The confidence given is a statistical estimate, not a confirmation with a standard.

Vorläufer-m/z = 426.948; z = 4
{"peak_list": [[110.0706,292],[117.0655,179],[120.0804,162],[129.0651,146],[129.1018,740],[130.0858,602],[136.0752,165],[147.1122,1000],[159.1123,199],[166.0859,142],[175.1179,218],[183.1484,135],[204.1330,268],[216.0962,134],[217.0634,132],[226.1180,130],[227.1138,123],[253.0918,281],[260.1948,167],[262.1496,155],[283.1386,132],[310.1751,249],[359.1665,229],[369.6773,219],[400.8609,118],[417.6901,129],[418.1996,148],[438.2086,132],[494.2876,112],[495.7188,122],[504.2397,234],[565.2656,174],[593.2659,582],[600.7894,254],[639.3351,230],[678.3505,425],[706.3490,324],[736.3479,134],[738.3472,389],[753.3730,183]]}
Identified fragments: 147.1122 = y1 +K; 204.1330 = y2 +G; 504.2397 = y6; 738.3472 = y8 +PH; 369.6773 = y8^2; 438.2086 = y9^2 +H; 495.7188 = y10^2 +D; 600.7894 = y12^2 +PI; 400.8609 = y12^3; 129.1018 = y1-18; 130.0858 = y1-17; 226.1180 = b3-18; 117.0655 = a2; 110.0706 = H immonium
Peptide call: GSVM(ox)NPIDHPHGGGEGK - 0.90
Modifications: oxidation on M4
Calculated monoisotopic mass: 1703.7686 Da
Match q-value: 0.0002

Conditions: Peptides were produced with trypsin as the protease. MS/MS on Orbitrap Exploris 480, fragmentation by HCD.